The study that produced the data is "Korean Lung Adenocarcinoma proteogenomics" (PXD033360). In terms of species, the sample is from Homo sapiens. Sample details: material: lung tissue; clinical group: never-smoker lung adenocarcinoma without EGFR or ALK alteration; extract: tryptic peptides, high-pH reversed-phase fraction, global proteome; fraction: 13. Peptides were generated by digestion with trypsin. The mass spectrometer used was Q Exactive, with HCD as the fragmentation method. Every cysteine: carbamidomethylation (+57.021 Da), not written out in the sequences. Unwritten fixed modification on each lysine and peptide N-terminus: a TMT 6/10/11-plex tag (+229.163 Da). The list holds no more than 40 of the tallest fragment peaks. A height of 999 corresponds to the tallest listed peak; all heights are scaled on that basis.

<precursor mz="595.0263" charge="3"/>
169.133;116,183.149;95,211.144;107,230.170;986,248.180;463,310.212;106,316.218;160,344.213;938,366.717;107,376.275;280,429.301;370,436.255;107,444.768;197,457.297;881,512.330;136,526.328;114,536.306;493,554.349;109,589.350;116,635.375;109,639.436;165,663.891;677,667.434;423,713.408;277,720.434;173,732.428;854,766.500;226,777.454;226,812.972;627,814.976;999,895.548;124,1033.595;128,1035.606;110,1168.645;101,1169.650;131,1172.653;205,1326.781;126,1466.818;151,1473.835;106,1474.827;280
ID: NLPIVERPVCK
ID confidence: 0.65
Also possible: NLPLVERPVCK (0.35)
I/L variants: identical fragment masses.
Neutral mass: 1782.057 Da
Peak annotations for the leading candidate: 230.170 is tag ion | 344.213 is b1 | 457.297 is b2 | 732.428 is y4 | 663.891 is y9^2 | 536.306 is y2 | 667.434 is b4 | 429.301 is a2 | 376.275 is y1 | 766.500 is b5 | 444.768 is y5^2 | 720.434 is y10^2 | 639.436 is a4 | 316.218 is a1 | 1326.781 is y9 | 895.548 is b6 | 589.350 is precursor-NH3^3 | 526.328 is b7^2 | 635.375 is y3 | 554.349 is b3 | 366.717 is y4^2 | 211.144 is internal LP | 436.255 is y5-NH3^2 | 310.212 is internal PIV | 183.149 is internal LP-CO